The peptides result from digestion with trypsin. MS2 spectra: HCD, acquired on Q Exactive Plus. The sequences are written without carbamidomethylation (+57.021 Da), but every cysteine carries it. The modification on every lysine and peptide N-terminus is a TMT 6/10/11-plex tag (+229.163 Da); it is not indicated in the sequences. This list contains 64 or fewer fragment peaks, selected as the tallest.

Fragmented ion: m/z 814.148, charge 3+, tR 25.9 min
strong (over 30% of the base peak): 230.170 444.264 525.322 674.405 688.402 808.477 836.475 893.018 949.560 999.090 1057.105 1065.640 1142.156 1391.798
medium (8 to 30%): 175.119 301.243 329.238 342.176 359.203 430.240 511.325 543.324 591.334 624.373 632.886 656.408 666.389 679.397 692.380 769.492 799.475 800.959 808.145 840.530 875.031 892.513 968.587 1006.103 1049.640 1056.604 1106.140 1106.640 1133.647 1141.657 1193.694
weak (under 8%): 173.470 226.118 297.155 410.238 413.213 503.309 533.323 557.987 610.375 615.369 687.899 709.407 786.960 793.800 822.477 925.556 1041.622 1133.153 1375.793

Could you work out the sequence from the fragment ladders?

The 3+ precursor at m/z 814.148 corresponds to a neutral mass of 2439.422 Da.

y ladder (C-terminus first), start = water + proton (19.018):
y1 175.119: +156.101 = R
y3 359.203: +184.084 = tentatively P + S, order unknown
y4 430.240: +71.037 = A
y5 543.324: +113.084 = L/I
y6 656.408: +113.084 = L/I
y7 769.492: +113.084 = L/I
y8 840.530: +71.038 = A
y9 968.587: +128.057 = Q
y10 1065.640: +97.053 = P
y11 1193.694: +128.054 = Q
y13 1391.798: +198.104 = tentatively P + T, order unknown
Final y -> MH+: 1048.63 = an open gap

The b series is read from the N-terminus and starts from a proton (1.007):
b1 329.238: +328.231 = V with the terminal +229.16
b2 444.264: +115.026 = D
b3 591.334: +147.070 = F
b4 692.380: +101.046 = T
b5 1049.640: +357.260 = K(+229.16)
b? 1375.793: +326.153 = an open gap

That gives VDFTK<gap 198.104>QPQALLLA<gap 184.084>R; these steps do not settle the rest. L stands for leucine or isoleucine, which have the same mass.

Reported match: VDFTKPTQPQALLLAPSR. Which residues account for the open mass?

The gap of 198.104 is PT, calculated 198.100.
The gap of 184.084 is PS, calculated 184.085.
Total: 2439.426 Da calculated, 2439.422 Da from the precursor.

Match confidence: 0.99
Fragment ions: y(1) 175.12; y(3) 359.20; y(4) 430.24; y(5) 543.32; y(6) 656.41; y(7) 769.49; y(8) 840.53; y(9) 968.59; y(10) 1065.64; y(10)^2 533.32; y(11) 1193.69; y(13) 1391.80; y(14)^2 875.03; y(15)^2 925.56; y(16)^2 999.09; y(17)^2 1056.60; b(1) 329.24; b(2) 444.26; b(3) 591.33; b(4) 692.38; b(5) 1049.64; b(5)^2 525.32; b(7)^2 624.37; b(8) 1375.79; b(8)^2 688.40; b(10)^2 800.96; b(11)^2 836.48; b(12)^2 893.02; b(13)^2 949.56; b(14)^2 1006.10; b(15)^2 1041.62; y(3)-NH3 342.18; y(4)-NH3 413.21; b(7)-H2O^2 615.37; b(8)-H2O^2 679.40; a(1) 301.24; precursor-H2O^3 808.15; precursor-NH3^3 808.48; internal-QP 226.12; internal-PQA 297.16; internal-PQAL 410.24; intact tag 230.17; y(17)^2 13C 1057.11